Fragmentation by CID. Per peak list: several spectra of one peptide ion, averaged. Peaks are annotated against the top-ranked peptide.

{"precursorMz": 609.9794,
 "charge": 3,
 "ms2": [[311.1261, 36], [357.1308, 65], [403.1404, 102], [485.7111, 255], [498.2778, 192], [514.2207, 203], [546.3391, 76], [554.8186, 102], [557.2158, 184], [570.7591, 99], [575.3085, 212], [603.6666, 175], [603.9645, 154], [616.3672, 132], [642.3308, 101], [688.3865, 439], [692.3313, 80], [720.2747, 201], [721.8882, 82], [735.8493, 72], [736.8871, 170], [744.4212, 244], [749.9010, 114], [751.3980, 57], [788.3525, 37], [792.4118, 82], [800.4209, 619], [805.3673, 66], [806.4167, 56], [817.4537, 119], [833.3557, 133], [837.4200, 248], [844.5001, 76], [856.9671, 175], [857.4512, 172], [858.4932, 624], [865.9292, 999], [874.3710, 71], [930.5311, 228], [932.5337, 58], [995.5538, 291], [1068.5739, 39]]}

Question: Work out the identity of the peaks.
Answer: 575.3085: y5 | 688.3865: y6 +L | 858.4932: y8 +GI | 995.5538: y9 +H | 498.2778: y9(2+) | 554.8186: y10(2+) +L | 837.4200: y15(2+) | 865.9292: y16(2+) +G | 357.1308: b4 | 557.2158: b6 +AE | 720.2747: b7 +Y | 833.3557: b8 +L | 485.7111: b9(2+) +H | 514.2207: b10(2+) +G | 570.7591: b11(2+) +I | 805.3673: a8 | 603.9645: prec-H2O(3+) | 403.1404: int. SDAE

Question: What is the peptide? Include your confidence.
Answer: PGSDAEYLHGILESIAR [99%]

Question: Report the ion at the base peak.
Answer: m/z 865.9292 is labelled y16(2+), which refers to the last 16 residues (GSDAEYLHGILESIAR), charge 2+.

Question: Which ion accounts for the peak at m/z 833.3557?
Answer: m/z 833.3557 is assigned as b8, that is, the first 8 residues (PGSDAEYL), charge 1+.